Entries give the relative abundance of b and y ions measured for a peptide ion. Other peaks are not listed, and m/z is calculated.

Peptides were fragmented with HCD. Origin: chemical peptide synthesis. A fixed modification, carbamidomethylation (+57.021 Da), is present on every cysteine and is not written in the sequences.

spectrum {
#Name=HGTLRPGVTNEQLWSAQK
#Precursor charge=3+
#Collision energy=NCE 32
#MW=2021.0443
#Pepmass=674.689
147.113|29 y1
195.088|37 b2
275.171|19 y2
283.164|6 b5^2
296.135|6 b3
346.208|20 y3
409.219|2 b4
409.735|3 b8^2
433.241|36 y4
460.259|4 b9^2
517.281|10 b10^2
565.320|12 b5
581.802|26 b11^2
619.320|23 y5
645.831|100 b12^2
702.373|84 b13^2
729.373|4 y13^2
732.404|13 y6
795.413|22 b14^2
807.423|3 y14^2
818.463|4 b8
838.929|17 b15^2
860.462|10 y7
863.965|6 y15^2
874.447|10 b16^2
914.489|18 y16^2
919.511|2 b9
938.477|5 b17^2
943.000|64 y17^2
989.505|3 y8
1033.554|5 b10
1162.596|7 b11
1204.596|2 y10
1290.655|8 b12
1403.739|9 b13
1457.738|3 y13
}

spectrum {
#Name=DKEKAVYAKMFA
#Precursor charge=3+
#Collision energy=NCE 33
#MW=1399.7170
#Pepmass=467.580
237.123|100 y2
244.129|41 b2
286.656|39 b5^2
336.190|45 b6^2
365.683|22 y6^2
368.164|25 y3
373.172|54 b3
415.217|2 y7^2
417.721|6 b7^2
453.240|2 b8^2
496.259|67 y4
501.267|36 b4
514.784|5 y9^2
517.287|20 b9^2
567.296|93 y5
572.304|54 b5
579.305|10 y10^2
582.808|23 b10^2
656.342|4 b11^2
671.372|24 b6
730.359|53 y6
829.428|8 y7
834.436|8 b7
900.465|4 y8
905.473|20 b8
1033.568|3 b9
}

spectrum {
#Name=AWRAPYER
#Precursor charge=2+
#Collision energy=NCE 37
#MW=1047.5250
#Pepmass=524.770
175.119|100 y1
243.135|3 b4^2
258.124|30 b2
291.661|10 b5^2
304.162|5 y2
373.193|2 b6^2
396.212|16 y6^2
414.225|34 b3
437.714|2 b7^2
467.225|4 y3
485.262|22 b4
489.251|7 y7^2
564.278|62 y4
582.315|2 b5
635.315|87 y5
745.378|28 b6
874.421|34 b7
}

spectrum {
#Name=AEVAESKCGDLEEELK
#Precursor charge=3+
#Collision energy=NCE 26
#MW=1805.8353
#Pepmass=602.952
147.113|5 y1
201.087|49 b2
260.197|7 y2
300.155|13 b3
371.193|4 b4
518.282|2 y4
610.795|2 y10^2
647.325|4 y5
654.311|24 y11^2
718.832|29 y12^2
754.351|88 y13^2
760.409|6 y6
803.885|100 y14^2
868.406|6 y15^2
875.436|2 y7
932.457|5 y8
1047.441|2 b10
1092.488|8 y9
}

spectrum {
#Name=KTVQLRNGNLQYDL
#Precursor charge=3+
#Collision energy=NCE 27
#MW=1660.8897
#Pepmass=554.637
132.102|44 y1
230.150|4 b2
247.129|39 y2
410.192|10 y3
506.288|33 b9^2
562.830|35 b10^2
626.860|100 b11^2
708.391|26 b12^2
765.378|8 y6
765.905|98 b13^2
}

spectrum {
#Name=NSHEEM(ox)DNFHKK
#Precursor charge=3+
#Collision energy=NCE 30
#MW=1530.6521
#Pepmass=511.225
147.113|57 y1
202.082|27 b2
275.208|33 y2
337.193|35 y5^2
372.634|8 b6^2
412.267|32 y3
559.335|43 y4
665.796|100 y10^2
673.378|14 y5
693.281|31 b11^2
709.312|31 y11^2
859.289|15 b7
}

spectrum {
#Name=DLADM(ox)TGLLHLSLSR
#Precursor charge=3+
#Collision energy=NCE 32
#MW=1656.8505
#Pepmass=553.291
175.119|19 y1
229.118|100 b2
262.151|14 y2
300.155|13 b3
356.709|23 y6^2
462.267|50 y4
498.303|39 y9^2
548.827|33 y10^2
575.351|51 y5
622.345|50 y11^2
679.858|49 y12^2
712.410|88 y6
715.377|87 y13^2
825.494|67 y7
995.600|35 y9
1096.647|19 y10
}

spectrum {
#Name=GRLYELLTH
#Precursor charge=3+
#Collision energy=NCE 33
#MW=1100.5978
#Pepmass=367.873
129.066|1 y2^2
156.077|100 y1
214.130|24 b2
257.124|28 y2
327.214|18 b3
370.208|13 y3
483.293|3 y4
490.277|19 b4
619.320|21 b5
}

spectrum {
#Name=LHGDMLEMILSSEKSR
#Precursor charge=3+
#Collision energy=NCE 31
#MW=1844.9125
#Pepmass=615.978
175.119|4 y1
251.150|44 b2
262.151|5 y2
303.664|4 y5^2
308.172|2 b3
347.180|15 y6^2
390.246|9 y3
398.687|6 b7^2
403.722|24 y7^2
423.199|1 b4
460.264|8 y8^2
464.207|10 b8^2
519.289|7 y4
520.749|5 b9^2
525.784|5 y9^2
554.239|7 b5
590.306|4 y10^2
606.321|25 y5
646.848|4 y11^2
667.323|11 b6
693.353|100 y6
712.368|4 y12^2
769.881|2 y13^2
796.366|44 b7
798.392|51 y14^2
806.437|75 y7
866.921|4 y15^2
919.521|22 y8
927.406|53 b8
1040.490|20 b9
1050.561|13 y9
1179.604|7 y10
}

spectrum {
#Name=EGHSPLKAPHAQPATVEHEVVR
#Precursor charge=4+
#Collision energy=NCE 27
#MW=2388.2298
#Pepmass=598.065
175.119|9 y1
320.182|33 y5^2
324.130|28 b3
384.704|9 y6^2
411.162|34 b4
484.762|6 y8^2
502.298|27 y4
508.264|6 b15^3
523.943|54 y14^3
527.775|7 b10^2
547.622|6 y15^3
568.807|46 y10^2
584.301|7 b17^3
627.323|9 b12^2
629.987|7 b18^3
639.357|33 y5
660.366|100 y18^3
668.354|27 y12^2
689.376|57 y19^3
736.884|7 y13^2
761.892|8 b15^2
768.400|25 y6
785.410|19 y14^2
820.431|8 b8
875.947|25 b17^2
1136.606|11 y10
}

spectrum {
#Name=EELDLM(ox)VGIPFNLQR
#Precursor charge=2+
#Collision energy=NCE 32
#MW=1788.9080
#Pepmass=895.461
175.119|4 y1
259.092|9 b2
303.178|4 y2
372.177|2 b3
416.262|3 y3
487.203|7 b4
530.305|4 y4
600.288|6 b5
677.373|2 y5
747.323|4 b6
774.426|100 y6
846.391|2 b7
887.510|9 y7
903.413|3 b8
944.531|59 y8
1016.497|1 b9
1043.600|29 y9
1190.635|12 y10
1303.719|4 y11
1418.746|4 y12
1531.830|1 y13
}